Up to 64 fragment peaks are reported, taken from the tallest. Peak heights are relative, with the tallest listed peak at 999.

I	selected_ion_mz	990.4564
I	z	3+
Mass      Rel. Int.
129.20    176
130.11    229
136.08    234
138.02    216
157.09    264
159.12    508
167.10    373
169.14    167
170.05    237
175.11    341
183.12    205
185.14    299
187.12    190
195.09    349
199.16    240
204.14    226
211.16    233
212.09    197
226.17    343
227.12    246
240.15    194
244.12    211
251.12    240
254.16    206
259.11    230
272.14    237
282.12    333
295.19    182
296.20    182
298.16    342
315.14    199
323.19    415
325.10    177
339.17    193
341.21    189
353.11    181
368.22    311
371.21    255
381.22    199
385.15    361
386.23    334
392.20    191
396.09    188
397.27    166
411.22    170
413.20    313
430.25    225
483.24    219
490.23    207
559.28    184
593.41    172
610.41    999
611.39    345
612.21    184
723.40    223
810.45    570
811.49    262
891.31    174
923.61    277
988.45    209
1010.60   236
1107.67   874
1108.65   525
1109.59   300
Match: unassigned
Measured neutral mass: 2968.347 Da

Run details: The sample was sourced from Mus musculus. Instrument: Orbitrap Fusion Lumos. MS2 resolution: low (0.5 m/z tolerance).